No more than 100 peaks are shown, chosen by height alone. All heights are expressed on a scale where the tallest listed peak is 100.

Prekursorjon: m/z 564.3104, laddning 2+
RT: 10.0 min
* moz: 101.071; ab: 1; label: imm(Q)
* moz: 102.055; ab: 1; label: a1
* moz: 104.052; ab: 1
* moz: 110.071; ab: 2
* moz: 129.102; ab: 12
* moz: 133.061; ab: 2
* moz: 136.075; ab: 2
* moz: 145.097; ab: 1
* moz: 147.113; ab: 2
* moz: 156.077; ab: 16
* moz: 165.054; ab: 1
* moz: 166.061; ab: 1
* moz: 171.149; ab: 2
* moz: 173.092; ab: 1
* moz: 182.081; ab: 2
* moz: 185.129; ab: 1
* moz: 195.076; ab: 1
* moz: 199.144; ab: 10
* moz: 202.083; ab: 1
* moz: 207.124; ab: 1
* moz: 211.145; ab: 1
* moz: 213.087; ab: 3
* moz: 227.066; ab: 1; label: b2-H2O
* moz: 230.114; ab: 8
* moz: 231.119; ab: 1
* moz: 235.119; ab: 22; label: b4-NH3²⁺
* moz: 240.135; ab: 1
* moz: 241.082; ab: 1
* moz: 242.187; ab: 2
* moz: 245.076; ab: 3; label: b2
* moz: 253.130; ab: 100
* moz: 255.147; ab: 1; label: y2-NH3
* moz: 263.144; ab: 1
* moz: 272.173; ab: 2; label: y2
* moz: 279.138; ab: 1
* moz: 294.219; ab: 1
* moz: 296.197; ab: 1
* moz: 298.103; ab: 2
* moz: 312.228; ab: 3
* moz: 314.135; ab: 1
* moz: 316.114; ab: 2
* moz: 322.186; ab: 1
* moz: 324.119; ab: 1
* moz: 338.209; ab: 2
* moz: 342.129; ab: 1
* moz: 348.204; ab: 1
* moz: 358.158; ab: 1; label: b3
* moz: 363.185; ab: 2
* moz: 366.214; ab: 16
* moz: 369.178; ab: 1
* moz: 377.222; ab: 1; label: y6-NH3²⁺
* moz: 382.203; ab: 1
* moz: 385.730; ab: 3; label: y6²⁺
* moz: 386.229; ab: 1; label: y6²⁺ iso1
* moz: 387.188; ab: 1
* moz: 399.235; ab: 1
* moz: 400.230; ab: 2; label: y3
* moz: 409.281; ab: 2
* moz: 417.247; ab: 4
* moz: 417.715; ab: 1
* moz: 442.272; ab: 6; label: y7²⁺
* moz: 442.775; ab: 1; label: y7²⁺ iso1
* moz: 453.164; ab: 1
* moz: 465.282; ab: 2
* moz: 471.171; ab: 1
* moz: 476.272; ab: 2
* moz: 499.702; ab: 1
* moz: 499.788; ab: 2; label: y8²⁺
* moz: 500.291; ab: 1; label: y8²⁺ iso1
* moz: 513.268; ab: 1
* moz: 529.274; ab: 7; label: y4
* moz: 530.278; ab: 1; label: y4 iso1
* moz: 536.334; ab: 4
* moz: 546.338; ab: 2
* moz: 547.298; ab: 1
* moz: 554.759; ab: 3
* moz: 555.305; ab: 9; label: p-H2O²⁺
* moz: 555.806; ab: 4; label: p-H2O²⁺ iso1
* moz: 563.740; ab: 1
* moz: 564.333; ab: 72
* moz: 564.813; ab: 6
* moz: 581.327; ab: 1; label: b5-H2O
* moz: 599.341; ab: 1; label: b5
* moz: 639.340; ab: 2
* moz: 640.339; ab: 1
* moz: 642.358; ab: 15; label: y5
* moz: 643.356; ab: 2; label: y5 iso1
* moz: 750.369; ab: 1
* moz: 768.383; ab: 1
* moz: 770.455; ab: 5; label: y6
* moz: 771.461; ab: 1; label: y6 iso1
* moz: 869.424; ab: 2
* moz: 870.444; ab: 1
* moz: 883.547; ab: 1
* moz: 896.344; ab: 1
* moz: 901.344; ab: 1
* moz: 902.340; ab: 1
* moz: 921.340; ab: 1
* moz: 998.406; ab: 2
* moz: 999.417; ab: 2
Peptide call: EDLKLEQPR (0.99)
PTMs: none
Formula: C48H82N14O17
Monoisotopic mass: 1126.5982 Da
Cleavages seen: 7 of 8
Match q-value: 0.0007

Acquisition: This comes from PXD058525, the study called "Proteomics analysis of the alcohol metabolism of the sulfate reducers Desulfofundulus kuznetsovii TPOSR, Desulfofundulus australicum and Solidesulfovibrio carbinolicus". Recorded for this sample: organism: Desulfofundulus kuznetsovii; strain: TPOSR; material: cells; genotype: wild type; treatment: electron donor: butanol; dose: 5 mM; medium: sulfate basal medium with cobalt and vitamin B12; time: mid-exponential phase; setting: 55 °C. Proteolytic enzyme: trypsin. Recorded with HCD fragmentation (instrument: Orbitrap Exploris 480).